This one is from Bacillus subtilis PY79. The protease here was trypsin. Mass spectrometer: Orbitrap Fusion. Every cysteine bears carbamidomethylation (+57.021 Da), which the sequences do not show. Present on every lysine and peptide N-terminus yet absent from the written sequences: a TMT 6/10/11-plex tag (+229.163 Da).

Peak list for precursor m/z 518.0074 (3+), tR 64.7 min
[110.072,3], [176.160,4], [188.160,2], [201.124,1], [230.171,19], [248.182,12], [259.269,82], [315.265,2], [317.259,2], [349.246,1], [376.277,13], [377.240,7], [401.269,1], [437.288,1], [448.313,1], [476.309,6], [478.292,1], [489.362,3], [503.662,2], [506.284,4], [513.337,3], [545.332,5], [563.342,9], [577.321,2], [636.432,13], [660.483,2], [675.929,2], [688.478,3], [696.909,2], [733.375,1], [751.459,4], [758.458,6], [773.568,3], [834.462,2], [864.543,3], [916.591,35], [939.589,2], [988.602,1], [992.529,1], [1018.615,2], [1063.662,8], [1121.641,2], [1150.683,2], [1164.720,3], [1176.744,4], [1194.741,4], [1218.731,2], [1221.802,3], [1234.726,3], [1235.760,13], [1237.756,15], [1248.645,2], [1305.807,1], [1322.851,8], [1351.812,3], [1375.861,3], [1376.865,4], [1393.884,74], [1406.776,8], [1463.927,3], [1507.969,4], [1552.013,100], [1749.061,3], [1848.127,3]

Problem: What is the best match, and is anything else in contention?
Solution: TKLDFLK
Confidence in the match: firm

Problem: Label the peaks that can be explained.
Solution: {"230.171": "tag ion", "376.277": "y1", "489.362": "y2", "636.432": "y3", "660.483": "a2", "688.478": "b2", "751.459": "y4", "773.568": "a3", "864.543": "y5", "916.591": "b4", "1063.662": "b5", "1176.744": "b6", "1221.802": "y6", "1552.013": "precursor"}

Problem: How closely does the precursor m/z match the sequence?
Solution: m/z (calc) = 518.0074; error = -0.1 ppm.

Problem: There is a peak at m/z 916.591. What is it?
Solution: m/z 916.591 is assigned as b4, that is, the first 4 residues (TKLD), charge 1+.

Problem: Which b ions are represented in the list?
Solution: b2, b4, b5 and b6.